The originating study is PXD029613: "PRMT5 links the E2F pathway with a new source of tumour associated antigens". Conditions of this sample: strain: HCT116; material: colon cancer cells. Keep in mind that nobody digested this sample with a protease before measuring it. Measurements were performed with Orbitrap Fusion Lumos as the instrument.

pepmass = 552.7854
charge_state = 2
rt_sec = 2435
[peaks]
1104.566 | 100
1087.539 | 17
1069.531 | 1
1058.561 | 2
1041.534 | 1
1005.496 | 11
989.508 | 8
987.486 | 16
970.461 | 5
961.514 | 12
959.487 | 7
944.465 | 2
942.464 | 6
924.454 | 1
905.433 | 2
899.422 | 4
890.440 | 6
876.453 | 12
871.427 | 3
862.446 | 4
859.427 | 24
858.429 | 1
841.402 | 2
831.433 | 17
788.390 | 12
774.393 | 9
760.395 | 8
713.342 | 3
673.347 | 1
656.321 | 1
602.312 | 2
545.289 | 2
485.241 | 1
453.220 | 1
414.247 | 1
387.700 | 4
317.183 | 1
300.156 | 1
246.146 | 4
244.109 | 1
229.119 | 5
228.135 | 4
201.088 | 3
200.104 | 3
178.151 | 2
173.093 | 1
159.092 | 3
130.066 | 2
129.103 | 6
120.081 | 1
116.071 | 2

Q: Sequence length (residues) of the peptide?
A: 9 residues.

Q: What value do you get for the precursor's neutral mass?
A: With 1.00728 as the proton mass, (m/z − 1.00728) × 2 = 1103.556 Da.

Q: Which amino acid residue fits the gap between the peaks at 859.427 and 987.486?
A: The gap is 128.059, which matches glutamine (Q), residue mass 128.059.

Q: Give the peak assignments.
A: 159.09 is imm W, 228.14 is y2-H2O, 229.12 is y2-NH3, 246.15 is y2, 300.16 is y3-NH3, 317.18 is y3, 414.25 is b3, 485.24 is b8-H2O++, 545.29 is b4, 602.31 is b5, 760.40 is a6, 788.39 is b6, 831.43 is a7, 859.43 is b7, 959.49 is a8, 970.46 is b8-NH3, 987.49 is b8, 1104.57 is precursor

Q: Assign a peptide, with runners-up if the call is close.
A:
1) REKMGWAQV - 99%